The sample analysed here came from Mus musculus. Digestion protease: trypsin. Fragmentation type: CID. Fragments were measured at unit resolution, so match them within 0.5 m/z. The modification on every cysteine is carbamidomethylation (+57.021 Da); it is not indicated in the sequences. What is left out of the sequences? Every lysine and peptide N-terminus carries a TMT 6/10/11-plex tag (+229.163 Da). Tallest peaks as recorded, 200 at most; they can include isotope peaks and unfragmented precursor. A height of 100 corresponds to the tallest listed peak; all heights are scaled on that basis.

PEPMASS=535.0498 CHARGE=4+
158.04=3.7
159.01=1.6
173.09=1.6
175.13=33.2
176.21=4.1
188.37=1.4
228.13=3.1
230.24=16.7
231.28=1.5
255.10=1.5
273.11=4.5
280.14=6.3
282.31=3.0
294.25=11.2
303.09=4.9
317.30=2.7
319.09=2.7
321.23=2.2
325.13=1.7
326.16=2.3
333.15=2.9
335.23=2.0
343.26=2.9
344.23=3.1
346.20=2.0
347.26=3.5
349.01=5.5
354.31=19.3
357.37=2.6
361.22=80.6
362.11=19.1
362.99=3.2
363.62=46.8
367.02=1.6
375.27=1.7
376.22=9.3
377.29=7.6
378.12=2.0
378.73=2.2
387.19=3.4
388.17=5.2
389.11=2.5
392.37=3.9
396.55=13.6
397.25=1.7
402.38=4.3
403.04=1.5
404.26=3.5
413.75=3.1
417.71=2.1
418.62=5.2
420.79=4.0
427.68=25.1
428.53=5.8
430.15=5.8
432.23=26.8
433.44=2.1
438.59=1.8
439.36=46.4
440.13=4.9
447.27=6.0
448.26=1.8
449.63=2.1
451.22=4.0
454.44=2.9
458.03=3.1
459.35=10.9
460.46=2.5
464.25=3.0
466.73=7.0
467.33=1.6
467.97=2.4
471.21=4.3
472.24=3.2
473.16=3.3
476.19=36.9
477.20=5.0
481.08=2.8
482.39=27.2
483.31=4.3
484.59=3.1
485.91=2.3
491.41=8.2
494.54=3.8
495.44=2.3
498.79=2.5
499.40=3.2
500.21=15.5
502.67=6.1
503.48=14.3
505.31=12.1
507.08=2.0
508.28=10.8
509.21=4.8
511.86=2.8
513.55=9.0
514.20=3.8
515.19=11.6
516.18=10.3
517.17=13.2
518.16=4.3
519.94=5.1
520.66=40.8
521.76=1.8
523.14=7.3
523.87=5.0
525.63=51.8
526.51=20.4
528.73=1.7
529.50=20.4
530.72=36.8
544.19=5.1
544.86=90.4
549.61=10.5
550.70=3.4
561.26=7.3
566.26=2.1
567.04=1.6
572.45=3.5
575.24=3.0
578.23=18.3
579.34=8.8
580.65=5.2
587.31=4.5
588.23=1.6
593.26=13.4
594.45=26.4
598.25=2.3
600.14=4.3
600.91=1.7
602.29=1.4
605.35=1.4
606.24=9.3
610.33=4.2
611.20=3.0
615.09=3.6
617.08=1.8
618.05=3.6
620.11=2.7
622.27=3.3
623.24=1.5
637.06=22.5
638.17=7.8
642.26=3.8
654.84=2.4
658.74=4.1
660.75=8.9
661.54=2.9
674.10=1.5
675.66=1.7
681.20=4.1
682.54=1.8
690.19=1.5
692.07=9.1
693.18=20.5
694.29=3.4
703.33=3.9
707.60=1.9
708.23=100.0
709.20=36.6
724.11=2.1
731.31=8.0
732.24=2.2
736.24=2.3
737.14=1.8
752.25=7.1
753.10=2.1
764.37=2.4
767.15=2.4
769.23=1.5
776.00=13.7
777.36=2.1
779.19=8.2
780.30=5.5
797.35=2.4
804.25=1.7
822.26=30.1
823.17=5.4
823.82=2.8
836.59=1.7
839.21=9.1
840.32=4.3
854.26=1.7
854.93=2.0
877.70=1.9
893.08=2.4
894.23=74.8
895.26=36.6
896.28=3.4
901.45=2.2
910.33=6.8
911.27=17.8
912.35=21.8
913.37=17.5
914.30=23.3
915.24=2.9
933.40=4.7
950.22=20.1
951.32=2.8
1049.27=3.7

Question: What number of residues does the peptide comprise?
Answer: 15 residues in total.

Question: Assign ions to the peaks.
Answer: 175.13: y1 +R, 303.09: y2 +Q, 578.23: y5 +SST, 693.18: y6 +D, 822.26: y7 +E, 950.22: y8 +Q, 525.63: y9++ +V, 776.00: y14++, 587.31: b1 +K, 294.25: b1++, 427.68: b4++ +PVA, 544.86: b6++ +PH, 594.45: b7++ +V, 439.36: b8+++ +Q, 482.39: b9+++ +E, 520.66: b10+++ +D, 476.19: b5++ or y8++, 530.72: p-H2O++++, 579.34: y5 isotope, 588.23: b1 isotope, 694.29: y6 isotope, 823.17: y7 isotope, 951.32: y8 isotope

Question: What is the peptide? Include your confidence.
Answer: KPVAPHVQEDSSTQR
ID confidence: 0.99